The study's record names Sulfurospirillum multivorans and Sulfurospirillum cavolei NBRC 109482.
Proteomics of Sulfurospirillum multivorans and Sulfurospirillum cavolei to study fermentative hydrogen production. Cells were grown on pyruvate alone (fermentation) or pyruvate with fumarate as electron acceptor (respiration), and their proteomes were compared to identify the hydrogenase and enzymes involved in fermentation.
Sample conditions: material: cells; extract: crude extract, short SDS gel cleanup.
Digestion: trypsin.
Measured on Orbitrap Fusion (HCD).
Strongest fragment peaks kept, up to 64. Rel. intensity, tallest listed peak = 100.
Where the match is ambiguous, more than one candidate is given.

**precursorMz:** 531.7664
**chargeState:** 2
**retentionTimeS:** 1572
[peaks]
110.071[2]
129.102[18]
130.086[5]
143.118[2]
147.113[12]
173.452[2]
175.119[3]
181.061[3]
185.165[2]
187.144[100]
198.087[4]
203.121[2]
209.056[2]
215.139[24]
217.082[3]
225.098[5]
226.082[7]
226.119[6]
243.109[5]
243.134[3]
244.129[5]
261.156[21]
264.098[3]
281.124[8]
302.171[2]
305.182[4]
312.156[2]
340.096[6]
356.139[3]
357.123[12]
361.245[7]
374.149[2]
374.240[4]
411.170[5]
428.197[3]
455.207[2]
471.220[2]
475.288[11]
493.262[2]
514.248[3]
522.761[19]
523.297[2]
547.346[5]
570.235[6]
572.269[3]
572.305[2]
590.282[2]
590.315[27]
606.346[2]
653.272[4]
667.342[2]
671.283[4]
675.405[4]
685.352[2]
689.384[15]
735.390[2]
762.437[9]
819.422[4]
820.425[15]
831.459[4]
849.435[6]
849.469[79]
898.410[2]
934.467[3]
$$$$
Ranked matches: {"QNMVDTINK": 0.99}
Mods: none | Chemical formula: C43H75N13O16S | Share of listed intensity explained: 38% | Cleavages seen: 8 of 8 | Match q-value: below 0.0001 | Protein: Methyl-accepting chemotaxis protein (SMUL_1715, A0AA86DZM8) | Protein positions: 447-455 | Neutral mass: 1061.518 Da | Residues the ladder does not order: none
Assignments: y1 (147.113); y2 (261.156); y3 (374.240); y4 (475.288); y5 (590.315); y6 (689.384); y7 (820.425); y8 (934.467); b2 (243.109); b3 (374.149); y1-H2O (129.102); y1-NH3 (130.086); y2-NH3 (244.129); y5-H2O (572.305); b2-H2O (225.098); b2-NH3 (226.082); b3-H2O (356.139); b3-NH3 (357.123); b4-H2O (455.207); b5-H2O (570.235); b6-H2O (671.283); b8-H2O (898.410); precursor-H2O^2 (522.761)
Further peaks fit a co-eluting peptide: TISSQSVTIK (2+), giving b2 (215.139); b3 (302.171); y3 (361.245); y5 (547.346); y6 (675.405); y7 (762.437); y8 (849.469)